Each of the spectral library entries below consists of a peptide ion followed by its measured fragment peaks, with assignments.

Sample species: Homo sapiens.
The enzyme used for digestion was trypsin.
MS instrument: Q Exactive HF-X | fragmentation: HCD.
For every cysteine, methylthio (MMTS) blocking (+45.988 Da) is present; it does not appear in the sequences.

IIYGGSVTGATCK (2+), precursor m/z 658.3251
1089.467=100 = y11
199.180=80 = a2
227.175=46 = b2
428.144=45
926.409=40 = y10
180.101=23
226.876=22
1054.460=20
136.076=19 = imm(Y)
640.285=17
226.854=17
545.236=13 = y11++
626.260=13 = y6
625.792=11
261.127=11
869.380=11 = y9
1089.230=10
489.235=9
389.133=9
226.832=9
1052.460=8
725.338=8 = y7
226.897=7
976.519=7
147.113=6 = y1
120.081=6
194.897=6
172.319=6
201.121=6 = internal-VT
Posterior probability: 99%